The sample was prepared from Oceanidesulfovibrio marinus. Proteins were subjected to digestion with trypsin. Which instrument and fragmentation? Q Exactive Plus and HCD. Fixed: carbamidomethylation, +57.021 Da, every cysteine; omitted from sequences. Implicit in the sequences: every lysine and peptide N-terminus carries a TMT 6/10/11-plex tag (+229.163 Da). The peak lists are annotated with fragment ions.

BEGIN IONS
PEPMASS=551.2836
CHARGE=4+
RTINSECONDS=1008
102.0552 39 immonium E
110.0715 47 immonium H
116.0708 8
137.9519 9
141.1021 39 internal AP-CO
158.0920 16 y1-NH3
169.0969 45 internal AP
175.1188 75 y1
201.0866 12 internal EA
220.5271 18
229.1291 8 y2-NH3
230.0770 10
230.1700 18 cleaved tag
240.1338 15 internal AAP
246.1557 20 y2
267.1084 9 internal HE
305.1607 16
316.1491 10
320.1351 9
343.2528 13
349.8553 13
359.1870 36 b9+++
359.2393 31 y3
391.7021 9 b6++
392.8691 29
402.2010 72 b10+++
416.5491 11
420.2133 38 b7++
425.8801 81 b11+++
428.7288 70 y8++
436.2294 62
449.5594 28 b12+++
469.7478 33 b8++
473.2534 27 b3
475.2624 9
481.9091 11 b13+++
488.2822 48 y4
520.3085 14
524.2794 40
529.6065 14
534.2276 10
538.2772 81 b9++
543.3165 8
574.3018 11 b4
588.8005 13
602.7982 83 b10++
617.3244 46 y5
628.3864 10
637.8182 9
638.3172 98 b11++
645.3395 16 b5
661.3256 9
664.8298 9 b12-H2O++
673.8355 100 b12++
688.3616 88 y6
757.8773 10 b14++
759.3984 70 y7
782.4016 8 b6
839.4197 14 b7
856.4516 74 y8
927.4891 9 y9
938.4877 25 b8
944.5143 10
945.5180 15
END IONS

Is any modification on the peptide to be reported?
No modification to report.

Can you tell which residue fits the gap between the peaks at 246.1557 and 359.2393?
That is a gap of 113.0836, so it matches leucine or isoleucine (L/I) (residue mass 113.0841).

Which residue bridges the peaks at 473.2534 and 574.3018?
The gap is 101.0484, which matches threonine (T), residue mass 101.0477.

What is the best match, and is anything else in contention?
GADTAHGVHEAAPAAEELAR
Conf.: high, 99%

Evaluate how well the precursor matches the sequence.
Expected m/z 551.2830; deviation +1.1 ppm.

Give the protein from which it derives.
Hydroxyethylthiazole kinase (thiM, A0ABX6NDC2), residues 141 to 160.